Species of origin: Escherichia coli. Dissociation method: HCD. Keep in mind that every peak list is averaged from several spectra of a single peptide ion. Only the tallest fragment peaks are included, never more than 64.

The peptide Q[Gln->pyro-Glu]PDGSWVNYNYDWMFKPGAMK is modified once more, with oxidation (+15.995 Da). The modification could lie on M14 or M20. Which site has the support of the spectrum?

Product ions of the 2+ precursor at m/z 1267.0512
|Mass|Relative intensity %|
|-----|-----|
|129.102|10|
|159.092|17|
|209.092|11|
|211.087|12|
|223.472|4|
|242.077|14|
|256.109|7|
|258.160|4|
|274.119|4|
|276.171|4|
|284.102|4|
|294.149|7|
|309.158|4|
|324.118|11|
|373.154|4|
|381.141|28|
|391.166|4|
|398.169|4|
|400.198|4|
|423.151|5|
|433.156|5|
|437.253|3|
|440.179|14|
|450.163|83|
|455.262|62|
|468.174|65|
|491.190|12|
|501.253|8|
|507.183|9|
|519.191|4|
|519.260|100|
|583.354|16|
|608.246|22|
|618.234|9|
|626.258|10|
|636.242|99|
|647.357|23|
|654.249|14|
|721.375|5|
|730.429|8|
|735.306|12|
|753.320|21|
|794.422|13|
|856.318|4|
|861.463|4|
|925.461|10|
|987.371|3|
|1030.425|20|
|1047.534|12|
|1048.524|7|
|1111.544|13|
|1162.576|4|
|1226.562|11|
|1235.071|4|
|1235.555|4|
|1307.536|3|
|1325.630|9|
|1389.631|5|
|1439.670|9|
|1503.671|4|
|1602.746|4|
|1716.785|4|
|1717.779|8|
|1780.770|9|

With the modification on M20 there is a fit to y5 at 519.260, y6 at 647.357 and y7 at 794.422; with it on M14 there is not. Answer: M20 (Q[Gln->pyro-Glu]PDGSWVNYNYDWMFKPGAM[Oxidation]K).

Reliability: 99%
Matched peaks: 129.102 is y1-18, 159.092 is immonium W, 209.092 is b2, 256.109 is internal-SW-18, 274.119 is internal-SW, 276.171 is internal-FK, 294.149 is y2, 324.118 is b3, 373.154 is internal-PGAM[Oxidation], 381.141 is b4, 400.198 is internal-WVN, 433.156 is internal-DWM, 440.179 is a5, 450.163 is b5-18, 455.262 is y5-64, 468.174 is b5, 519.260 is y5, 583.354 is y6-64, 626.258 is a6, 636.242 is b6-18, 647.357 is y6, 654.249 is b6, 730.429 is y7-64, 735.306 is b7-18, 753.320 is b7, 794.422 is y7, 861.463 is y8-64, 925.461 is y8, 1030.425 is b9, 1047.534 is y9-64, 1048.524 is y9-64 13C, 1111.544 is y9, 1162.576 is y10-64, 1226.562 is y10, 1307.536 is b11, 1325.630 is y11-64, 1389.631 is y11, 1439.670 is y12-64, 1503.671 is y12, 1602.746 is y13-64, 1716.785 is y14-64, 1717.779 is y14-64 13C, 1780.770 is y14